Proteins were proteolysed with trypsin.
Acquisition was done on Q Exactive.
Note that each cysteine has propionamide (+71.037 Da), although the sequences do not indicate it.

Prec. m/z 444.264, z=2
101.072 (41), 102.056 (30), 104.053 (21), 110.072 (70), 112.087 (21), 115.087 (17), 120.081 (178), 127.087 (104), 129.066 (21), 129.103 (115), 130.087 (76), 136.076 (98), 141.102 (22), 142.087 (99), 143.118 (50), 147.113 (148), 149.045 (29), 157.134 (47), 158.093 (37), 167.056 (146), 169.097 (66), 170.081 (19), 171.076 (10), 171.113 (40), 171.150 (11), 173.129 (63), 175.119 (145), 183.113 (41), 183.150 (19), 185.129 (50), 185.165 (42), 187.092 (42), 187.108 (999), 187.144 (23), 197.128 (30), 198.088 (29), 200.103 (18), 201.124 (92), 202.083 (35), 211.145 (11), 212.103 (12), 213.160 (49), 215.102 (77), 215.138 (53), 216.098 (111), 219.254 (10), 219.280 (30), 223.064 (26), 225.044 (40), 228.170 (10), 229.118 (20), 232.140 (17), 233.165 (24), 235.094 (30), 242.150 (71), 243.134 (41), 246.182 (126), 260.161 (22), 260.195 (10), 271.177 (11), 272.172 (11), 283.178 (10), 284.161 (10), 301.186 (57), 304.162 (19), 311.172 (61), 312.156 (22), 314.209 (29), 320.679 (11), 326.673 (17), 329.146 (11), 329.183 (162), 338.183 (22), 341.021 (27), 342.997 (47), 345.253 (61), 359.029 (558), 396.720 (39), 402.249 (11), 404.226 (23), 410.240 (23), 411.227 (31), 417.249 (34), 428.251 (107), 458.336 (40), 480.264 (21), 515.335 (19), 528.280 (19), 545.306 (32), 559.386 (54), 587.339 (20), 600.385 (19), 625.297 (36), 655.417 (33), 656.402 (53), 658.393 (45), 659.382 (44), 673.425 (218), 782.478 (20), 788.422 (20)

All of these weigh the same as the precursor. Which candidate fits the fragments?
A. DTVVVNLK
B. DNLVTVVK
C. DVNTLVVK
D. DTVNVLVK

DVNTLVVK, candidate C. How many b and y ions does each candidate match? 2 for A, 3 for B, 8 for C and 3 for D.

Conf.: very high, 99%
Assignments: y1-H2O 129.103, y1-NH3 130.087, y1 147.113, a2 187.108, b2 215.102, y2-H2O 228.170, y2 246.182, internal NTL-H2O 311.172, internal TLV 314.209, b3 329.146, internal NTL 329.183, y3 345.253, internal VNTL 428.251, y4 458.336, y5 559.386, y6-H2O 655.417, y6-NH3 656.402, y6 673.425